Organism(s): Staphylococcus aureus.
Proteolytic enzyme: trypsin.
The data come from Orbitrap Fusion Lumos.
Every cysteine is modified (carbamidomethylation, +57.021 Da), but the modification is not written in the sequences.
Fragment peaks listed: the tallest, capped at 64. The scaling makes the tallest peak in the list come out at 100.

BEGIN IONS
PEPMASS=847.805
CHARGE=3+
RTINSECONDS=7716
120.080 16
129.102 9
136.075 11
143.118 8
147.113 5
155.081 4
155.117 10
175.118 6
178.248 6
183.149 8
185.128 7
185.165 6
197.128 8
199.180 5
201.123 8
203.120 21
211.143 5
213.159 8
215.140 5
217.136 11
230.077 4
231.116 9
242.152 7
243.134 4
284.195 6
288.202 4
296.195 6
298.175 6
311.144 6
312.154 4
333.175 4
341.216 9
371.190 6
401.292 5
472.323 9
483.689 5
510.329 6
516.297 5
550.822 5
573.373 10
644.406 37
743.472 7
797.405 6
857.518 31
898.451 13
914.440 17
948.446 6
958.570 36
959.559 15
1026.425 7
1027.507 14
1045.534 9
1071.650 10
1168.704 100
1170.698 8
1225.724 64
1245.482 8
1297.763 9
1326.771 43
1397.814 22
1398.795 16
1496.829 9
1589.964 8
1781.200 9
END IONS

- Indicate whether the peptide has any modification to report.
  No modifications to list.

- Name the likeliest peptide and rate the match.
  VMTSDTPVTIVATGPLTNVATALIR
Match confidence: 99%

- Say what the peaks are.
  [(155.081, "GP internal"), (175.118, "y1"), (183.149, "PL-CO internal"), (185.128, "AL internal"), (185.165, "IV-CO internal"), (197.128, "PV internal"), (201.123, "VT internal"), (203.120, "a2"), (211.143, "PL internal"), (213.159, "IV internal"), (215.140, "TI internal"), (231.116, "b2"), (284.195, "IVA internal"), (288.202, "y2"), (298.175, "TPV internal"), (401.292, "y3"), (472.323, "y4"), (510.329, "PVTIV internal"), (573.373, "y5"), (644.406, "y6"), (743.472, "y7"), (857.518, "y8"), (914.440, "b9-H2O"), (958.570, "y9"), (1027.507, "b10-H2O"), (1045.534, "b10"), (1071.650, "y10"), (1168.704, "y11"), (1225.724, "y12"), (1326.771, "y13"), (1397.814, "y14")]

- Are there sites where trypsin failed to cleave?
  No.

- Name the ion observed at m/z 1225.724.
  The ion y12 gives the peak at m/z 1225.724; it corresponds to the last 12 residues (GPLTNVATALIR), charge 1+.

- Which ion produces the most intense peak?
  m/z 1168.704 is identified as y11, representing the last 11 residues (PLTNVATALIR), charge 1+.

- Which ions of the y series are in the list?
  y1, y2, y3, y4, y5, y6, y7, y8, y9, y10, y11, y12, y13 and y14.